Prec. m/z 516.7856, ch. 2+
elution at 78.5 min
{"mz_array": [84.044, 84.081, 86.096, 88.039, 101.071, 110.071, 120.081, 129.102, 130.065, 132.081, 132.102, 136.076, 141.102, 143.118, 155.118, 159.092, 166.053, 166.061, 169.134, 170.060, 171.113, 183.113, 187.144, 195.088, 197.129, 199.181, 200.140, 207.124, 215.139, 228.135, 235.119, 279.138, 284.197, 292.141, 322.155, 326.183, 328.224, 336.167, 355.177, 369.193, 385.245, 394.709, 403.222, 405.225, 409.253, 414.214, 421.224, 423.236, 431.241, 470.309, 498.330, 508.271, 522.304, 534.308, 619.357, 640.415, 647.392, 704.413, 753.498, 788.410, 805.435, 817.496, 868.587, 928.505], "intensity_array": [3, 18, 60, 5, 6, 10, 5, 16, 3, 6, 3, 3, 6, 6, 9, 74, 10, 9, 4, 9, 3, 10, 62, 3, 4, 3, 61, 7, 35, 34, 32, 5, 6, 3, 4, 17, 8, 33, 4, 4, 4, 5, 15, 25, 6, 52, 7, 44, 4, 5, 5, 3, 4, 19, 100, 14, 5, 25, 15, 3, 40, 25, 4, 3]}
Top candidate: NLWPVPHGL
Probability: 0.99
Elemental formula: C50H73N13O11; Monoisotopic mass: 1031.5553 Da; Precursor error: +1.4 ppm; From protein: Phosphatidylinositol 4,5-bisphosphate 3-kinase catalytic subunit alpha isoform (PIK3CA, P42336); Taxon: Homo sapiens; Observed mass: 1031.557 Da
Fragment annotation:
- 132.102: y1+
- 326.183: y3+
- 423.236: y4+
- 522.304: y5+
- 619.357: y6+
- 805.435: y7+
- 403.222: y7++
- 228.135: b2+
- 414.214: b3+
- 171.113: y2-H2O+
- 405.225: y4-H2O+
- 200.140: a2+
- 508.271: precursor-NH3++
- 169.134: int PV-CO
- 195.088: int HG
- 197.129: int PV
- 207.124: int PH-CO
- 235.119: int PH
- 292.141: int PHG
- 431.241: int PVPH
- 86.096: immonium L/I
- 110.071: immonium H
- 159.092: immonium W

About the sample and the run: Sample: Homo sapiens. The sample: run type: fraction series; strain: SK-N-MC expressing HLA-A*02:01; material: cells; health: Ewing sarcoma; treatment: interferon gamma; dose: 100 IU/mL; time: 24 h; extract: HLA class I peptides (bb7.2 immunoprecipitation); fraction: 9. The spectra come from peptides that were not subjected to protease digestion. Instrument: Orbitrap Fusion (fragmentation by HCD).